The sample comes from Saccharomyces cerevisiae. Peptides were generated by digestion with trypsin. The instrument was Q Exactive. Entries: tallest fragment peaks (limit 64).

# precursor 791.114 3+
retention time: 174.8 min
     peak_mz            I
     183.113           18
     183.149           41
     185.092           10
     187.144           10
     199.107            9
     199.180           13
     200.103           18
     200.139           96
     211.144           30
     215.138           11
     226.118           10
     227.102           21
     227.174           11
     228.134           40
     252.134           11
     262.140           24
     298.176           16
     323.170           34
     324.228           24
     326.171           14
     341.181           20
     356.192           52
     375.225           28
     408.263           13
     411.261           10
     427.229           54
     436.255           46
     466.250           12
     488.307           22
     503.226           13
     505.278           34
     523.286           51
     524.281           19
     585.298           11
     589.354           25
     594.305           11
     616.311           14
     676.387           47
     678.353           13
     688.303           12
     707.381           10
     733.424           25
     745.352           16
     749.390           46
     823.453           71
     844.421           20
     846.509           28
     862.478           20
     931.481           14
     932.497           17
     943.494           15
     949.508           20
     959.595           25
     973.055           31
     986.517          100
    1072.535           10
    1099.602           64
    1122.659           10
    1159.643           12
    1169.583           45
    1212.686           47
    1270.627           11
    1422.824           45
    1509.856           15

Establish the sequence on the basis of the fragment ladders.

In neutral form, the 3+ precursor at m/z 791.114 has a mass of 2370.320 Da.

Beginning at water plus a proton (19.018), read the y ions from the C-terminus:
y2 262.140: +243.122 = maybe D + K, or R + S; order not shown
y3 375.225: +113.085 = L/I
y4 488.307: +113.082 = L/I
y5 589.354: +101.047 = T
y6 676.387: +87.033 = S
y7 823.453: +147.066 = F
y8 986.517: +163.064 = Y
y9 1099.602: +113.085 = L/I
y10 1212.686: +113.084 = L/I
y12 1422.824: +210.138 = maybe L/I + P; order not shown
y13 1509.856: +87.032 = S
From the last y ion to the whole peptide (MH+): 861.47 = a stretch of undetermined residues

The b ladder begins at 1.007 (a proton) and is read from the N-terminus:
b2 228.134: +227.127 = maybe A + R, or L/I + N, or Q + V; order not shown
b3 356.192: +128.058 = Q
b4 427.229: +71.037 = A
b5 524.281: +97.052 = P
b7 678.353: +154.072 = maybe G + P; order not shown
b8 749.390: +71.037 = A
b9 862.478: +113.088 = L/I
b10 949.508: +87.030 = S
b12 1159.643: +210.135 = maybe L/I + P; order not shown

These steps get as far as <gap 227.127>QAP<gap 154.072>ALS<gap 210.135>LLYFSTLL<gap 243.122>, leaving the gaps open. L = Leu or Ile.

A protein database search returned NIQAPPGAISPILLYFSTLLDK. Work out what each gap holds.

NI weighs 227.127, for the gap of 227.127.
PG weighs 154.074, for the gap of 154.072.
PI weighs 210.137, for the gap of 210.135.
DK weighs 243.122, for the gap of 243.122.
Peptide mass: 2370.320 Da (calculated).

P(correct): 99%
Annotation: y8 986.517 | a2 200.139 | y7 823.453 | y9 1099.602 | b4 427.229 | b3 356.192 | internal PPGAIS 523.286 | y6 676.387 | y10 1212.686 | b8 749.390 | internal PPGAI 436.255 | y12 1422.824 | internal PI-CO 183.149 | b2 228.134 | internal APPG 323.170 | y18 2+ 973.055 | internal PI 211.144 | y3 375.225 | y5 589.354 | y2 262.140 | internal PIL 324.228 | y4 488.307 | b10 949.508 | b9 862.478 | b5 524.281 | internal QA 200.103 | internal ISP 298.176 | y13 1509.856 | b7 678.353 | internal IL-CO 199.180 | b12 1159.643 | internal TL 215.138 | internal IL 227.174 | internal PPG 252.134 | internal ISPI 411.261 | internal TL-CO 187.144 | internal PGA 226.118 | internal SP 185.092